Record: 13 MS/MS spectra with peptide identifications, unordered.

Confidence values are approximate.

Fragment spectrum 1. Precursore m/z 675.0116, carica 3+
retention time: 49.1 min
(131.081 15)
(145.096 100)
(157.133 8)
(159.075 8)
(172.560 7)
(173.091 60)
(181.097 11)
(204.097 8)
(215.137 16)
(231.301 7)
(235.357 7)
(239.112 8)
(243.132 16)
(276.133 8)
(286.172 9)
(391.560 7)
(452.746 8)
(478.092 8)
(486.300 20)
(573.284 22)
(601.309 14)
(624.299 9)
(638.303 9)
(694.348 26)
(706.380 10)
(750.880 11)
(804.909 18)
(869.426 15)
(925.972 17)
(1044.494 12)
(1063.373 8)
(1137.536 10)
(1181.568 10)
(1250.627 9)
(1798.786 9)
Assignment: TALESLNLHSDQIHIFQG
Confidence: strong, 90%
Identified fragments: 145.096 a(2) | 173.091 b(2) | 204.097 y(2) | 215.137 internal LE-28 | 243.132 internal LE | 276.133 internal FQ | 286.172 b(3) | 601.309 y(5) | 804.909 y(14)(2+) | 869.426 y(15)(2+) | 925.972 y(16)(2+) | 1044.494 y(9) | 1181.568 b(11)

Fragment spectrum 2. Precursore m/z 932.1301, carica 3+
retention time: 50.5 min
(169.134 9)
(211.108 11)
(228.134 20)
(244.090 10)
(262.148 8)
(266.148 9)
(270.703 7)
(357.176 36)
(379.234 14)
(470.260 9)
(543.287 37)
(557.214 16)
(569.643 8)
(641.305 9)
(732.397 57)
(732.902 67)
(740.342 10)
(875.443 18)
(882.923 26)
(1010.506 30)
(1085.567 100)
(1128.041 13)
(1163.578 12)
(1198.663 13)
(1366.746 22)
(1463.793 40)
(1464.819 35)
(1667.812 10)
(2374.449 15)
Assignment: LNELASM(+15.99)PEDQSPPALPLSFEHISR
Confidence: strong, 90%
Identified fragments: 211.108 b(2)-17 | 228.134 b(2) | 244.090 internal NE | 262.148 y(2) | 266.148 internal PPA | 357.176 b(3) | 379.234 internal PPAL | 470.260 b(4) | 543.287 y(9)(2+) | 557.214 internal PEDQS | 732.397 y(13)(2+) | 732.902 y(13)(2+) isotope | 875.443 y(7) | 1010.506 y(18)(2+) | 1085.567 y(9) | 1198.663 y(10) | 1366.746 y(12) | 1463.793 y(13)

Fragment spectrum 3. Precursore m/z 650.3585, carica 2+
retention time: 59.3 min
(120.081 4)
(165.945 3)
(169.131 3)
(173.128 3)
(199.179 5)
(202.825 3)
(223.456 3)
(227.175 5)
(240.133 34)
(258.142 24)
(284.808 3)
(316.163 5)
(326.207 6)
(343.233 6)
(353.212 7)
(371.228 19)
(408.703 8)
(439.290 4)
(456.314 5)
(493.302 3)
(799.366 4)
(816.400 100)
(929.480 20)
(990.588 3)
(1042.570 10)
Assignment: GSLLLPFAYYR
Confidence: strong, 90%
Identified fragments: 120.081 immonium F | 199.179 internal LL-28 | 227.175 internal LL | 240.133 b(3)-18 | 258.142 b(3) | 316.163 internal PFA | 343.233 a(4) | 353.212 b(4)-18 | 371.228 b(4) | 408.703 y(6)(2+) | 799.366 y(6)-17 | 816.400 y(6) | 929.480 y(7) | 1042.570 y(8)

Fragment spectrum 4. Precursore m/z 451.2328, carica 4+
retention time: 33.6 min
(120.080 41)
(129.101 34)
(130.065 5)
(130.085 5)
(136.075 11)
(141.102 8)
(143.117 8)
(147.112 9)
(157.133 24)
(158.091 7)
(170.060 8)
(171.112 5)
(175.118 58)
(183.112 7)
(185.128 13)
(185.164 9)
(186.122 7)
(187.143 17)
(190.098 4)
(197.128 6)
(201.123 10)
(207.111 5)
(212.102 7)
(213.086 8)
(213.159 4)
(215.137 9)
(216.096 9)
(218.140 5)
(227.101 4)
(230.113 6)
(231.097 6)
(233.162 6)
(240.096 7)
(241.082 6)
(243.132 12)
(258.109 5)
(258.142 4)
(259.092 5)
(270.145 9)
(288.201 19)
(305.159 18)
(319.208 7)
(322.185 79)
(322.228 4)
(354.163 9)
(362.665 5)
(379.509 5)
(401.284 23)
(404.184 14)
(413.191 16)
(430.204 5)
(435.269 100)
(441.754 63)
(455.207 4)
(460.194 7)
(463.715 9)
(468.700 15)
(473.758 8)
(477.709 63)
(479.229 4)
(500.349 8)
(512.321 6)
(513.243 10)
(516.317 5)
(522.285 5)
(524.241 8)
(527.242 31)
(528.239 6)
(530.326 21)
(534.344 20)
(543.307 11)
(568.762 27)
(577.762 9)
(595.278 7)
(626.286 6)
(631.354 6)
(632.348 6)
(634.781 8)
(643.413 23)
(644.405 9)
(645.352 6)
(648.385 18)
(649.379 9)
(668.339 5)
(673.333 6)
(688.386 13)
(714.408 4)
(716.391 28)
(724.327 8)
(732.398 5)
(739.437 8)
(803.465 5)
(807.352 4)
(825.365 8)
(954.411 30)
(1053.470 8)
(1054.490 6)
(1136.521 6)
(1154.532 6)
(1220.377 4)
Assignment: KEEHAETEVTNVIFR
Confidence: very strong, 99%
Identified fragments: 120.080 immonium F | 158.091 y(1)-17 | 175.118 y(1) | 183.112 internal VT-18 | 185.164 internal VI-28 | 201.123 internal VT | 213.086 internal ET-18 | 213.159 internal VI | 216.096 internal TN | 218.140 y(3)(2+) | 231.097 internal ET | 241.082 internal EE-18 | 258.142 b(2) | 259.092 internal EE | 305.159 y(2)-17 | 322.185 y(2) | 362.665 b(6)(2+) | 404.184 b(7)-18(2+) | 413.191 b(7)(2+) | 435.269 y(3) | 468.700 b(8)-18(2+) | 477.709 b(8)(2+) | 524.241 b(4) | 527.242 b(9)(2+) | 534.344 y(4) | 568.762 b(10)-18(2+) | 577.762 b(10)(2+) | 595.278 b(5) | 626.286 b(11)-17(2+) | 631.354 y(5)-17 | 634.781 b(11)(2+) | 648.385 y(5) | 724.327 b(6) | 732.398 y(6)-17 | 807.352 b(7)-18 | 825.365 b(7) | 954.411 b(8) | 1053.470 b(9) | 1136.521 b(10)-18 | 1154.532 b(10)

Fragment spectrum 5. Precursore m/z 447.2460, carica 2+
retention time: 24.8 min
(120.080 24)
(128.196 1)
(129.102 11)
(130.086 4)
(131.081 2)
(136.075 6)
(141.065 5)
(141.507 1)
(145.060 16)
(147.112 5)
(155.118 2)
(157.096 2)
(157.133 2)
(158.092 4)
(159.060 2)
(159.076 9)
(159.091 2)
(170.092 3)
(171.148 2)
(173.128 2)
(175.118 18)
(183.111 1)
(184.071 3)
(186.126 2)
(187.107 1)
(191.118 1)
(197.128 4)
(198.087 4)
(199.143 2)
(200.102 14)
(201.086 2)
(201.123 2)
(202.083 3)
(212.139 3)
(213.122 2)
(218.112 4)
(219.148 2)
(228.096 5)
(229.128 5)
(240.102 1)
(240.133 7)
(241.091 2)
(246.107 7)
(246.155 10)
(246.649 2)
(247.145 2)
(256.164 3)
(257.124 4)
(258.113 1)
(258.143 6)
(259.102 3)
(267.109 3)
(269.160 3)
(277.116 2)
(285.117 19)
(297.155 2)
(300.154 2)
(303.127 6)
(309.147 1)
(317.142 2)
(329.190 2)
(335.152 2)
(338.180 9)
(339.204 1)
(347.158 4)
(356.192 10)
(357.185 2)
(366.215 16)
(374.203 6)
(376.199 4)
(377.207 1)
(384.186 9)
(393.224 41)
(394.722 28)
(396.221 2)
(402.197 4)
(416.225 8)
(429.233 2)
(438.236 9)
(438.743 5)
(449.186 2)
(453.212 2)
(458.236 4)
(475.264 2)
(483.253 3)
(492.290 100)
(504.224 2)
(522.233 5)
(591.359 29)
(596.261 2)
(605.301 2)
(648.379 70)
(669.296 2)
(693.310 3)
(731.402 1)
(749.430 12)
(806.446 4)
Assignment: SGTGVVFAR
Confidence: very strong, 99%
Identified fragments: 120.080 immonium F | 129.102 internal GV-28 | 131.081 internal GT-28 | 141.065 internal GT-18 | 145.060 b(2) | 157.096 internal GV | 158.092 y(1)-17 | 159.076 internal GT | 171.148 internal VV-28 | 175.118 y(1) | 199.143 internal VV | 218.112 a(3) | 219.148 internal VF-28 | 228.096 b(3)-18 | 229.128 y(2)-17 | 240.133 internal TGV-18 | 246.107 b(3) | 246.155 y(2) | 246.649 y(4)(2+) | 247.145 internal VF | 256.164 internal GVV | 258.143 internal TGV | 285.117 b(4)-18 | 303.127 b(4) | 366.215 y(7)-18(2+) | 374.203 a(5) | 376.199 y(3)-17 | 384.186 b(5)-18 | 393.224 y(3) | 394.722 y(8)-18(2+) | 402.197 b(5) | 438.236 p-18(2+) | 475.264 y(4)-17 | 483.253 b(6)-18 | 492.290 y(4) | 591.359 y(5) | 648.379 y(6) | 749.430 y(7) | 806.446 y(8)

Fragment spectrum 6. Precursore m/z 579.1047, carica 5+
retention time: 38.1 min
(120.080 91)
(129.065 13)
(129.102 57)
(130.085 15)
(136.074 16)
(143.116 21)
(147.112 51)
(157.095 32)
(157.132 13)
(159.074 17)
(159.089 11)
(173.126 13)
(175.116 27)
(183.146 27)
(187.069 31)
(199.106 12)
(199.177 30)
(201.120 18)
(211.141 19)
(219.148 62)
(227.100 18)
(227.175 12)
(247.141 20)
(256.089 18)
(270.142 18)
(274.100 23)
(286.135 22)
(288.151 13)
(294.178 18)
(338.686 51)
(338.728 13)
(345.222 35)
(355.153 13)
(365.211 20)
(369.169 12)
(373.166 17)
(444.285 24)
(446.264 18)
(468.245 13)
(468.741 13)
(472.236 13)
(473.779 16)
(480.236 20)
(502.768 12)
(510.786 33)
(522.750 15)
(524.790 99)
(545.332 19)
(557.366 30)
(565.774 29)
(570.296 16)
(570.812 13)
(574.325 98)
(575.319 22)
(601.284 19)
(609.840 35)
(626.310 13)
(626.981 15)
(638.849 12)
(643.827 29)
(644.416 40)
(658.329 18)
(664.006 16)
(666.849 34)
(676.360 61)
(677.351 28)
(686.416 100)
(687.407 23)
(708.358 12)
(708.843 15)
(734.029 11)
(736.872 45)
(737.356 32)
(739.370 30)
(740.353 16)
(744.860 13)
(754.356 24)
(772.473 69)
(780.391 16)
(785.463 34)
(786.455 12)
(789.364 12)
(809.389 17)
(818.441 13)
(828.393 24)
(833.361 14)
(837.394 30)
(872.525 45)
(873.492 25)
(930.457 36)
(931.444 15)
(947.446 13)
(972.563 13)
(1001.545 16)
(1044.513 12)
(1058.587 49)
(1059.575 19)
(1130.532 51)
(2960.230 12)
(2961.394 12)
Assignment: KPEPRPETIVAGGSGEDRIPEPVDAFK
Confidence: very strong, 99%
Identified fragments: 120.080 immonium F | 129.102 y(1)-18 | 130.085 y(1)-17 | 147.112 y(1) | 256.089 internal SGE-18 | 274.100 internal SGE | 286.135 internal VDA | 294.178 y(2) | 338.686 y(6)(2+) | 365.211 y(3) | 468.245 b(8)(2+) | 480.236 y(4) | 524.790 b(9)(2+) | 574.325 b(10)(2+) | 609.840 b(11)(2+) | 626.310 b(18)(3+) | 643.827 y(11)(2+) | 664.006 b(19)(3+) | 666.849 b(13)(2+) | 676.360 y(6) | 687.407 b(6)-18 | 708.358 y(12)(2+) | 736.872 y(13)(2+) | 739.370 b(21)(3+) | 780.391 y(14)(2+) | 828.393 y(16)-18(2+) | 837.394 y(16)(2+) | 930.457 b(18)-17(2+)

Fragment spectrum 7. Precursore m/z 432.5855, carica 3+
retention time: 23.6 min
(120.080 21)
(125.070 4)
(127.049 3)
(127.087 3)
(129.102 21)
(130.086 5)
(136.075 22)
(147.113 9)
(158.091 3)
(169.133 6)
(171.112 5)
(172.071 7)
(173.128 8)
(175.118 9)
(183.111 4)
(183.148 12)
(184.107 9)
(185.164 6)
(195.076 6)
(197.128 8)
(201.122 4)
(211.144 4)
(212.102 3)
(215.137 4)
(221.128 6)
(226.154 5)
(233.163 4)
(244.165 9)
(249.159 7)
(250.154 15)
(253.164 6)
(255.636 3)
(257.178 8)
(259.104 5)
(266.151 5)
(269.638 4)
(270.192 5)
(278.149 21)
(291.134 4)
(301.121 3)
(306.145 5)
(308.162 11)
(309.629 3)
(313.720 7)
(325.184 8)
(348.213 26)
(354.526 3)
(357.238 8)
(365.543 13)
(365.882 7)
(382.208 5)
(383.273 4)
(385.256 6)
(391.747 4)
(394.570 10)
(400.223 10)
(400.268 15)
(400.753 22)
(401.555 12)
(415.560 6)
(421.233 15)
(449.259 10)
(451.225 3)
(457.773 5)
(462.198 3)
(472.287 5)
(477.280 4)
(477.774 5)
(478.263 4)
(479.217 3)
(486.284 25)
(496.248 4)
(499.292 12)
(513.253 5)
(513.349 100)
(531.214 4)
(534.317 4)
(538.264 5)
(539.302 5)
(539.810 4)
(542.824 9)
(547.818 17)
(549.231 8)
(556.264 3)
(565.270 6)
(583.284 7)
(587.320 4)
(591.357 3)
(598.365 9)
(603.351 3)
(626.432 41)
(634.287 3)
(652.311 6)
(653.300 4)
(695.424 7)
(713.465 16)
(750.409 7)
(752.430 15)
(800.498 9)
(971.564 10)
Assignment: NPIGNSSIIRPK
Confidence: very strong, 99%
Identified fragments: 129.102 y(1)-18 | 130.086 y(1)-17 | 147.113 y(1) | 171.112 internal IG | 172.071 internal GN | 173.128 internal SI-28 | 183.111 internal SI-18 | 183.148 internal PI-28 | 184.107 a(2) | 195.076 b(2)-17 | 201.122 internal SI | 211.144 internal PI | 212.102 b(2) | 226.154 y(2)-18 | 244.165 y(2) | 257.178 y(4)(2+) | 259.104 internal GNS | 270.192 internal IR | 308.162 b(3)-17 | 313.720 y(5)(2+) | 325.184 b(3) | 357.238 y(6)(2+) | 382.208 b(4) | 383.273 internal IIR | 391.747 y(7)-18(2+) | 394.570 y(11)(3+) | 400.268 y(3) | 400.753 y(7)(2+) | 449.259 y(8)-17(2+) | 457.773 y(8)(2+) | 477.280 y(9)-18(2+) | 477.774 y(9)-17(2+) | 479.217 b(5)-17 | 486.284 y(9)(2+) | 496.248 b(5) | 513.349 y(4) | 534.317 y(10)-17(2+) | 542.824 y(10)(2+) | 565.270 b(6)-18 | 583.284 b(6) | 591.357 y(11)(2+) | 626.432 y(5) | 652.311 b(7)-18 | 713.465 y(6) | 800.498 y(7) | 971.564 y(9)

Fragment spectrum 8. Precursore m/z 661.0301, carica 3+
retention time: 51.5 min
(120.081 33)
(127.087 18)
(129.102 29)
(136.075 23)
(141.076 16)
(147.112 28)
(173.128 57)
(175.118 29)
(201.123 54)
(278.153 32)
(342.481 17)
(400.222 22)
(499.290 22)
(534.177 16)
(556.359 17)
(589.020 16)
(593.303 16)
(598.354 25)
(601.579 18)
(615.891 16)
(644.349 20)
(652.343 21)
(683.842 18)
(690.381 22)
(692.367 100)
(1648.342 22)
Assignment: SLAQVVPPGSQNIEIAVMK
Confidence: strong, 90%
Identified fragments: 129.102 y(1)-18 | 147.112 y(1) | 173.128 a(2) | 201.123 b(2) | 278.153 y(2) | 400.222 b(4) | 499.290 b(5) | 598.354 b(6) | 690.381 y(6) | 692.367 y(13)(2+)

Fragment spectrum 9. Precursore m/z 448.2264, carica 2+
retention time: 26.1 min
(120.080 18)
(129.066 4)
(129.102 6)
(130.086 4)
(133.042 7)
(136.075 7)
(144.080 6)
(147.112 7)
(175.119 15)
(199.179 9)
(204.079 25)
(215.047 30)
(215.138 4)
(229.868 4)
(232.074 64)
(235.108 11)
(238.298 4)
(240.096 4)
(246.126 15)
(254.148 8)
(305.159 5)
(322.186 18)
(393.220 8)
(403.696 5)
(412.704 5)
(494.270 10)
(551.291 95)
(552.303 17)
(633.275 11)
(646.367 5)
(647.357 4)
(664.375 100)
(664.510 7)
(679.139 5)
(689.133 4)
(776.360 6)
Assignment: AC(+57.02)LGTAFR
Confidence: very strong, 99%
Identified fragments: 120.080 immonium F | 133.042 immonium C(cam) | 175.119 y(1) | 204.079 a(2) | 232.074 b(2) | 305.159 y(2)-17 | 322.186 y(2) | 393.220 y(3) | 403.696 y(7)-18(2+) | 412.704 y(7)(2+) | 494.270 y(4) | 551.291 y(5) | 646.367 y(6)-18 | 664.375 y(6)

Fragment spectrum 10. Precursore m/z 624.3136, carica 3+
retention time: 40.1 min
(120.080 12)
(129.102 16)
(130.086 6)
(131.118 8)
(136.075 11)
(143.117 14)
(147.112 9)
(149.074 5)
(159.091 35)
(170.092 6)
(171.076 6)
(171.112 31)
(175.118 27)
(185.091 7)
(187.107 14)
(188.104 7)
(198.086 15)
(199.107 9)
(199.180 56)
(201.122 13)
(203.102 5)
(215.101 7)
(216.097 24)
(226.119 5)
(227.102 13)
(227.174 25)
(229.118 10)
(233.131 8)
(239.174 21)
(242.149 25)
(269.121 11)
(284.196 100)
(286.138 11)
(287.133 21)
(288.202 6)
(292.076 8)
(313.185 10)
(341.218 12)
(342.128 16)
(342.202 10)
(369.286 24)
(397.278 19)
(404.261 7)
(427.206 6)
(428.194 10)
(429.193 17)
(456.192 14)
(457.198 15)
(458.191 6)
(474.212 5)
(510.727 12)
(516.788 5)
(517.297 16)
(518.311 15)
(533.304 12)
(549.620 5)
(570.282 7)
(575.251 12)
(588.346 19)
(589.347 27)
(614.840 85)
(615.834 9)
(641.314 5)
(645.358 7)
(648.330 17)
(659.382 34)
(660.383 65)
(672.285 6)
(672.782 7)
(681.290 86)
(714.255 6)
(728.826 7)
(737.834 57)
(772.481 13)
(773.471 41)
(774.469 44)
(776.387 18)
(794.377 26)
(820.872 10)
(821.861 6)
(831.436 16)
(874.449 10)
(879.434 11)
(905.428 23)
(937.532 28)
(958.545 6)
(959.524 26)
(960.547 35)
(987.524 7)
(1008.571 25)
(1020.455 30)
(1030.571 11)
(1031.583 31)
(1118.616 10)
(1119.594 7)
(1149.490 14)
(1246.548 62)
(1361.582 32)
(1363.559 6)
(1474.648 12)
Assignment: LGLIIDPEDEQDETKR
Confidence: strong, 90%
Identified fragments: 143.117 a(2) | 171.112 b(2) | 175.118 y(1) | 284.196 b(3) | 342.128 internal DPE | 342.202 internal IID | 369.286 a(4) | 397.278 b(4) | 404.261 y(3) | 510.727 y(8)(2+) | 533.304 y(4) | 575.251 y(9)(2+) | 648.330 y(5) | 672.285 y(11)-18(2+) | 672.782 y(11)-17(2+) | 681.290 y(11)(2+) | 714.255 internal PEDEQD | 728.826 y(12)-18(2+) | 737.834 y(12)(2+) | 776.387 y(6) | 794.377 y(13)(2+) | 879.434 y(15)(2+) | 905.428 y(7) | 1020.455 y(8) | 1149.490 y(9) | 1246.548 y(10) | 1361.582 y(11) | 1474.648 y(12)

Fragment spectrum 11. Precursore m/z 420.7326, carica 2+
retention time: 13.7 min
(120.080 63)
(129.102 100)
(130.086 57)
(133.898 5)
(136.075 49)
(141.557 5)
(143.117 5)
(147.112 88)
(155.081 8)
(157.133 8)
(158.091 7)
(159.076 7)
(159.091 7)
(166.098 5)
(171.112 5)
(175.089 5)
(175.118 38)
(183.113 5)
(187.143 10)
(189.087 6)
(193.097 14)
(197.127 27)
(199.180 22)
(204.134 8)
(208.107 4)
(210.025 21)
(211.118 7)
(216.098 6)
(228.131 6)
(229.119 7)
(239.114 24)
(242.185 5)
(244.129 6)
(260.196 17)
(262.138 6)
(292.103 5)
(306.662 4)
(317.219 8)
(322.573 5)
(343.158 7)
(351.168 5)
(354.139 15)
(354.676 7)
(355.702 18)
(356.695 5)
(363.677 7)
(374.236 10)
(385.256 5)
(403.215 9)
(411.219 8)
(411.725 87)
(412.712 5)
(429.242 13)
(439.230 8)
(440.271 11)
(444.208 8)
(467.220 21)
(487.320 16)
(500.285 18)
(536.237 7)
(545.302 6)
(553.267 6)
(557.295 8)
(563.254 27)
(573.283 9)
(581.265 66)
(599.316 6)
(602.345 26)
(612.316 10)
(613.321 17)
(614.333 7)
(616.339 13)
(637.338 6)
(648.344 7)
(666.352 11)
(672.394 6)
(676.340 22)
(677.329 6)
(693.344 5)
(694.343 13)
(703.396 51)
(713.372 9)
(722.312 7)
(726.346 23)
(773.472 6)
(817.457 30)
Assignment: HTDLNLK
Confidence: very strong, 99%
Identified fragments: 129.102 y(1)-18 | 130.086 y(1)-17 | 147.112 y(1) | 211.118 a(2) | 239.114 b(2) | 242.185 y(2)-18 | 260.196 y(2) | 343.158 internal DLN | 354.139 b(3) | 374.236 y(3) | 411.725 p-18(2+) | 439.230 a(4) | 444.208 internal TDLN | 467.220 b(4) | 487.320 y(4) | 553.267 a(5) | 563.254 b(5)-18 | 581.265 b(5) | 602.345 y(5) | 666.352 a(6) | 676.340 b(6)-18 | 677.329 b(6)-17 | 694.343 b(6) | 703.396 y(6)

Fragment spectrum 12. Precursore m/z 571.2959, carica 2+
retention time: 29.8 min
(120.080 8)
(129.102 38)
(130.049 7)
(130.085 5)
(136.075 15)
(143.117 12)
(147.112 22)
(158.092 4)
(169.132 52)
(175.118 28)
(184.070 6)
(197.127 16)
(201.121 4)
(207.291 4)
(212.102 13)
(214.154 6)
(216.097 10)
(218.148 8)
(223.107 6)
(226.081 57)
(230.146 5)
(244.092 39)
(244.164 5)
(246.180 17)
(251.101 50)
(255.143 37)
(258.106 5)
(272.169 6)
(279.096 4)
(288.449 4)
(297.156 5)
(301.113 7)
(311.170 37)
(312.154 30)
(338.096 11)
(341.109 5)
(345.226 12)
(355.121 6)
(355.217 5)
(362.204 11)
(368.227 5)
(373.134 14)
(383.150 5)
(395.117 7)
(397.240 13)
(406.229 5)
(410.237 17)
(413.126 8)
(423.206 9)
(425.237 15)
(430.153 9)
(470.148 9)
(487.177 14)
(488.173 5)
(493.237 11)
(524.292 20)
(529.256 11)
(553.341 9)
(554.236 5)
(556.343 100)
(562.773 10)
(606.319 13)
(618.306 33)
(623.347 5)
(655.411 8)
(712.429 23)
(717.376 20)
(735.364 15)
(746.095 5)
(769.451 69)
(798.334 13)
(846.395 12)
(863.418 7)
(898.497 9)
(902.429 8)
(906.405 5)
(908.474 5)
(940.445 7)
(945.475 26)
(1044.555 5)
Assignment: (+42.01)-SNEGGVPNVVK
Confidence: very strong, 99%
Identified fragments: 129.102 y(1)-18 | 130.049 b(1) | 130.085 y(1)-17 | 147.112 y(1) | 216.097 a(2) | 226.081 b(2)-18 | 244.092 b(2) | 246.180 y(2) | 301.113 internal NEG | 311.170 internal VPN | 355.121 b(3)-18 | 373.134 b(3) | 410.237 internal VPNV | 413.126 b(4)-17 | 430.153 b(4) | 470.148 b(5)-17 | 487.177 b(5) | 556.343 y(5) | 655.411 y(6) | 712.429 y(7) | 769.451 y(8) | 898.497 y(9)

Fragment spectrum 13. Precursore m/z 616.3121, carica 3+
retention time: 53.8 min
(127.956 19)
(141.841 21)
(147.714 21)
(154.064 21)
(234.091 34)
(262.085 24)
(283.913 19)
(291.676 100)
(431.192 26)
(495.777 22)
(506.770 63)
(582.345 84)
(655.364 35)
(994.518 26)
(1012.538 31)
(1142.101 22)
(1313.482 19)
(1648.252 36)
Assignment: C(+57.02)TFEALIPAFDPRPGR
Confidence: strong, 90%
Identified fragments: 234.091 a(2) | 262.085 b(2) | 291.676 y(5)(2+) | 431.192 internal PAFD | 506.770 y(9)(2+) | 582.345 y(5) | 655.364 y(12)(2+) | 994.518 y(9)-18 | 1012.538 y(9)

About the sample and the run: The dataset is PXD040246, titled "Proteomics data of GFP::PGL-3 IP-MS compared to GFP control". The specimen is from Caenorhabditis elegans. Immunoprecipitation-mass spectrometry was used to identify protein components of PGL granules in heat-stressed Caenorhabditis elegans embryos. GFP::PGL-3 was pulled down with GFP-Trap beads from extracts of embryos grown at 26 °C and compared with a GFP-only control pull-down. Digested with trypsin. Precursors were fragmented using HCD; instrument: Orbitrap Exploris 480.